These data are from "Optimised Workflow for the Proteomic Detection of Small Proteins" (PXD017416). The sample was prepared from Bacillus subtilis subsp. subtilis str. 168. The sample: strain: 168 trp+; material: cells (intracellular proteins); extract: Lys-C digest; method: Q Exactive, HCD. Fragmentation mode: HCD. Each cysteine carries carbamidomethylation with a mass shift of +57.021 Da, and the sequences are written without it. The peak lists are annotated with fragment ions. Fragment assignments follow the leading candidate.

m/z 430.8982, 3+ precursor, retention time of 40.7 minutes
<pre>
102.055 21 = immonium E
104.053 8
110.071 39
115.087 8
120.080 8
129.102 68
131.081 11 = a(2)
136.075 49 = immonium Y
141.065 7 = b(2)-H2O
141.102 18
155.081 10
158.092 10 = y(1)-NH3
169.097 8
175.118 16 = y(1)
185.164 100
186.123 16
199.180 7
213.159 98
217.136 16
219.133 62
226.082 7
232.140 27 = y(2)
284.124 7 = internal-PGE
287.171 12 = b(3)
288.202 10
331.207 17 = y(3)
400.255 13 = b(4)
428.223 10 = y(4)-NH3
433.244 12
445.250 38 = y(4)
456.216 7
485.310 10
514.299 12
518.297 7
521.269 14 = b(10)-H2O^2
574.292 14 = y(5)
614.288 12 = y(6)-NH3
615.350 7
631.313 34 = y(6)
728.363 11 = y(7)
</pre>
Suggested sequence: GTKIYPGENVGR (prob. 99%)
PTMs: none
Chemical formula: C56H91N17O18
Cleavages seen: 9 of 11
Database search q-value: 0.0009
Neutral mass: 1289.673 Da
Order not shown by the fragments: G1-K3